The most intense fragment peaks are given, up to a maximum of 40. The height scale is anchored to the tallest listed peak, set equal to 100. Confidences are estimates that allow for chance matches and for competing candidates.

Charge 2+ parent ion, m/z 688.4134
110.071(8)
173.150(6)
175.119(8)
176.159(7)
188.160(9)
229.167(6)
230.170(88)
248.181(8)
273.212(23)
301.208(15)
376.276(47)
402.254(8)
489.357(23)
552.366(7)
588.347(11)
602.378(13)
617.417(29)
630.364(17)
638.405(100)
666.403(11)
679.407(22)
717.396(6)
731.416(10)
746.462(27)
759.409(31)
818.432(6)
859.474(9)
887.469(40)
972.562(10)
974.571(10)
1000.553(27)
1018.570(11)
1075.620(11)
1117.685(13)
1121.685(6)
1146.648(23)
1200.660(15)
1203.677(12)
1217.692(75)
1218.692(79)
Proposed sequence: [TMT6plex]-ATK[Succinyl]EQLK[TMT6plex] (90%)
Mods: a TMT 6/10/11-plex tag on the N-terminus, succinylation on K3 and a TMT 6/10/11-plex tag on K7; Formula: C55[13C]8H108N12[15N]2O19; Calculated monoisotopic mass: 1374.8124 Da; Precursor error: -0.1 ppm; Share of listed intensity explained: 50%; Bond coverage: 6 of 6; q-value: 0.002; Species: Homo sapiens; Precursor neutral mass: 1374.812 Da
What each peak is: 230.17 (whole tag), 376.28 (y1), 887.47 (b5), 759.41 (b4), 617.42 (y3), 1000.55 (b6), 746.46 (y4), 273.21 (a1), 489.36 (y2), 679.41 (prec-H2O++), 630.36 (b3), 301.21 (b1), 1075.62 (y6), 974.57 (y5), 972.56 (a6), 731.42 (a4), 859.47 (a5), 402.25 (b2)

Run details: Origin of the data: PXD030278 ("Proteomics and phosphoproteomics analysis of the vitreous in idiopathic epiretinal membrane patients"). This sample is of Homo sapiens origin. Sample conditions: material: vitreous humor. Cleaved with trypsin. Acquired on Orbitrap Exploris 480 with HCD.